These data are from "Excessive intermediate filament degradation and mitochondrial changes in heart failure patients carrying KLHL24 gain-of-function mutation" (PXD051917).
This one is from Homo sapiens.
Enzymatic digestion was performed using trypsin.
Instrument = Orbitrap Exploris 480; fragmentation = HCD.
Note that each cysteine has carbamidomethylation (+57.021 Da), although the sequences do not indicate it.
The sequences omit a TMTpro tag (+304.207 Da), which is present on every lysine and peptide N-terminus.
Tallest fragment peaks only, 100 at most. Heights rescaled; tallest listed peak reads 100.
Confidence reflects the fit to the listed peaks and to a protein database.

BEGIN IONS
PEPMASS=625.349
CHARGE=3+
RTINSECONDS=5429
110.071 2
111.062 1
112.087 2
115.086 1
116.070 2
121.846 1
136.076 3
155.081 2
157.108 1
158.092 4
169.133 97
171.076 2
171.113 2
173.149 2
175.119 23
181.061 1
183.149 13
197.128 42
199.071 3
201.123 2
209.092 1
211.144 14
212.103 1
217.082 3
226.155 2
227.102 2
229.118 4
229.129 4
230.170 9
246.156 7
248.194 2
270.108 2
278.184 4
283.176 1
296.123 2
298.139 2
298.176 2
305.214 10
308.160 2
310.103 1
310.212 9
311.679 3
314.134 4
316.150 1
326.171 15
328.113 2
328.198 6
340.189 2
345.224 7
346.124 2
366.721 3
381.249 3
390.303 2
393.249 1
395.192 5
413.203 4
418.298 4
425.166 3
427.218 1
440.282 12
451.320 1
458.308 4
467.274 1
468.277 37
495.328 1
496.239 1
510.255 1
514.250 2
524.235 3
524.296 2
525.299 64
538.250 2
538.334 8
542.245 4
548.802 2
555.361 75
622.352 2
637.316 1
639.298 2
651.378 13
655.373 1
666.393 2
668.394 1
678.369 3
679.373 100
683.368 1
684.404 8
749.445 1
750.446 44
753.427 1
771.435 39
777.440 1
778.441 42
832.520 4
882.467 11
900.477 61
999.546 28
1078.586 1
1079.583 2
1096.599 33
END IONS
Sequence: YGPGVPVESEPIVAR
Chance of being right: 99%
Elemental formula: C79[13C]7H137N19[15N]2O25 | Monoisotopic mass: 1873.0270 Da | Matched intensity: 92% | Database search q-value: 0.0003 | Protein's organism: Homo sapiens | Order taken from the database: none
Ions assigned: 175.119 (y1) | 246.156 (y2) | 345.224 (y3) | 458.308 (y4) | 555.361 (y5) | 278.184 (y5++) | 684.404 (y6) | 771.435 (y7) | 900.477 (y8) | 999.546 (y9) | 1096.599 (y10) | 548.802 (y10++) | 468.277 (b1) | 525.299 (b2) | 622.352 (b3) | 679.373 (b4) | 778.441 (b5) | 157.108 (y1-H2O) | 158.092 (y1-NH3) | 229.129 (y2-NH3) | 328.198 (y3-NH3) | 538.334 (y5-NH3) | 666.393 (y6-H2O) | 753.427 (y7-H2O) | 882.467 (y8-H2O) | 1078.586 (y10-H2O) | 440.282 (a1) | 651.378 (a4) | 750.446 (a5) | 155.081 (int(GP)) | 169.133 (int(VP-CO)) | 171.113 (int(VA)) | 183.149 (int(PI-CO)) | 197.128 (int(VP)) | 199.071 (int(ES-H2O)) | 201.123 (int(VE-CO)) | 209.092 (int(EP-H2O)) | 211.144 (int(PI)) | 212.103 (int(GPG)) | 217.082 (int(ES)) | 227.102 (int(EP)) | 229.118 (int(VE)) | 296.123 (int(SEP-H2O)) | 298.139 (int(VES-H2O)) | 308.160 (int(PVE-H2O)) | 310.212 (int(PIV)) | 314.134 (int(SEP)) | 316.150 (int(VES)) | 326.171 (int(PVE)) | 328.113 (int(ESE-H2O)) | 340.189 (int(EPI)) | 346.124 (int(ESE)) | 381.249 (int(PIVA)) | 413.203 (int(PVES)) | 427.218 (int(SEPI)) | 542.245 (int(PVESE)) | 639.298 (int(PVESEP)) | 112.087 (R-NH3 immonium) | 136.076 (Y immonium) | 305.214 (intact tag) | 1079.583 (y10-H2O isotope)